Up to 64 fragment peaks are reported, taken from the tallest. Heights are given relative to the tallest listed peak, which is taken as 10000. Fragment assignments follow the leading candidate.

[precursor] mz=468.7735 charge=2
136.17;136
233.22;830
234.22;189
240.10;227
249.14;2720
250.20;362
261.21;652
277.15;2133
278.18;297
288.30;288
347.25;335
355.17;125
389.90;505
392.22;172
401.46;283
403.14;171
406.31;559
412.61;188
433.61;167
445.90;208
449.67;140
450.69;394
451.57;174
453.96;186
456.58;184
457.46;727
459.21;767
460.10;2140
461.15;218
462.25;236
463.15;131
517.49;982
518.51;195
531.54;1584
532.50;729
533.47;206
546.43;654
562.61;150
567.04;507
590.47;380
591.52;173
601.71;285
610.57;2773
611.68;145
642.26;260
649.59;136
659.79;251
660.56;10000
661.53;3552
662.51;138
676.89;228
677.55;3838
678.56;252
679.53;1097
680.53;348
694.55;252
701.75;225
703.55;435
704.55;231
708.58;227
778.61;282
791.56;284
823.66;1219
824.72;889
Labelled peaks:
- y3, 347.25
- y5, 531.54
- y6, 660.56
- y7, 823.66
- b2, 277.15
- b3, 406.31
- b5, 590.47
- b6, 703.55
- a2, 249.14
- parent-H2O++, 460.10
- y5 iso1, 532.50
- b5 iso1, 591.52
- y6 iso1, 661.53
- b6 iso1, 704.55
First choice: LYEALLSK - 99%
Modifications: none | Elemental formula: C44H73N9O13 | Theoretical neutral mass: 935.5328 Da | Explained intensity: 54% | Backbone bonds with an ion: 5 of 7

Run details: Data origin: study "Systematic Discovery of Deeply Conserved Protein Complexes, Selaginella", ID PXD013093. Sample organism: Selaginella moellendorffii. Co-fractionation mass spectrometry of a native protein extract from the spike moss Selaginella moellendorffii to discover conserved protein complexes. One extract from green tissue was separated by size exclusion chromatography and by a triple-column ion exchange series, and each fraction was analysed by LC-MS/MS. enzyme=trypsin. Mass spectrometer: Orbitrap Fusion Lumos. Fragment masses are of low resolution, good to about 0.5 m/z.